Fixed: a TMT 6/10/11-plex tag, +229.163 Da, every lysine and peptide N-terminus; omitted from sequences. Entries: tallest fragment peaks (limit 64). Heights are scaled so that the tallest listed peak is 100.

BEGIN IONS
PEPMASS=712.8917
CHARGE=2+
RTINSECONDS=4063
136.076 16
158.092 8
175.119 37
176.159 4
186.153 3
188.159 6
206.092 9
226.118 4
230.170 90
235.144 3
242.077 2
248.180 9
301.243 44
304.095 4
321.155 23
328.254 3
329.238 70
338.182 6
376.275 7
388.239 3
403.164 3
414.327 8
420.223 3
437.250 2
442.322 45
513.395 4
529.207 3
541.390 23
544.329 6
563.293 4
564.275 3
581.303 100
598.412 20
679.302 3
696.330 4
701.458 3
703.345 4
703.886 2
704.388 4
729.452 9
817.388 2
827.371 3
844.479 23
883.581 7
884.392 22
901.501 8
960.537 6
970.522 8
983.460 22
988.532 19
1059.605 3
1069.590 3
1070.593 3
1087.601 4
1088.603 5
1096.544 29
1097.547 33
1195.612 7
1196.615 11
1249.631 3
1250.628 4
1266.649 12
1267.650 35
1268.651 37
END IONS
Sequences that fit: {"VIVGMDGSVYR": "99%"}
Modified residues: only the fixed ones
Explained intensity: 80%
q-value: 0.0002
Protein: Phosphotransferase (Hex-C, Q9GTU5)
Precursor neutral mass: 1423.769 Da
Marked peaks:
| m/z | ion |
|---|---|
| 175.119 | y1 |
| 338.182 | y2 |
| 437.250 | y3 |
| 581.303 | y5 |
| 696.330 | y6 |
| 827.371 | y7 |
| 884.392 | y8 |
| 983.460 | y9 |
| 1096.544 | y10 |
| 329.238 | b1 |
| 442.322 | b2 |
| 541.390 | b3 |
| 598.412 | b4 |
| 729.452 | b5 |
| 844.479 | b6 |
| 901.501 | b7 |
| 988.532 | b8 |
| 1087.601 | b9 |
| 158.092 | y1-NH3 |
| 321.155 | y2-NH3 |
| 420.223 | y3-NH3 |
| 563.293 | y5-H2O |
| 564.275 | y5-NH3 |
| 679.302 | y6-NH3 |
| 970.522 | b8-H2O |
| 1069.590 | b9-H2O |
| 301.243 | a1 |
| 414.327 | a2 |
| 513.395 | a3 |
| 701.458 | a5 |
| 960.537 | a8 |
| 1059.605 | a9 |
| 703.886 | precursor-H2O++ |
| 304.095 | GMD internal |
| 403.164 | VGMD internal |
| 136.076 | immonium Y |
| 230.170 | intact tag |
| 704.388 | precursor-H2O++ isotope |
| 1070.593 | b9-H2O isotope |
| 1088.603 | b9 isotope |
| 1097.547 | y10 isotope |

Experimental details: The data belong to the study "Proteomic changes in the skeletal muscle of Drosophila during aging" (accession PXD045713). Sample source (organism): Drosophila melanogaster. Experimental condition: run type: fraction series; strain: w1118; material: thorax (skeletal muscle), male; mixed conditions: age 1 week and 8 weeks; fraction: 2. Enzymatic digestion was performed using trypsin. These are HCD spectra acquired on Orbitrap Fusion.